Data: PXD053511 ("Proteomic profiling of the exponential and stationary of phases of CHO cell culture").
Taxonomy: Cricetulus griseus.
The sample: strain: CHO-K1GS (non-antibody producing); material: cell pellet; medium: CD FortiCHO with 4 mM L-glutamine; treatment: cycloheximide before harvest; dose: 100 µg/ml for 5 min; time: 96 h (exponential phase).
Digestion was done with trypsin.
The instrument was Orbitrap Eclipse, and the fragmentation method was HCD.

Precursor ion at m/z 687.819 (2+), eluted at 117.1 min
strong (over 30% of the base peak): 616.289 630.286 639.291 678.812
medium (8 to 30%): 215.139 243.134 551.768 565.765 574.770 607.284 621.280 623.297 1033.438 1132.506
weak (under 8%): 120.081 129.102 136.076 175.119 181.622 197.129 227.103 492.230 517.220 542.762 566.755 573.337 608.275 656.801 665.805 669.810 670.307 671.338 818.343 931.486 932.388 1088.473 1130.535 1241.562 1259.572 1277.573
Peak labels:
m/z 818.34: y7
m/z 932.39: y8
m/z 1033.44: y9
m/z 1132.51: y10
m/z 243.13: b2
m/z 1259.57: b11
m/z 1241.56: b11-18
m/z 215.14: a2
m/z 678.81: p-18^2+
m/z 120.08: Imm-F
Plausible peptides:
  EIVTNFLAGFEP plus a calcium ion in place of two protons (+37.947 Da), site not determined | tentative
Neutral mass: 1373.623 Da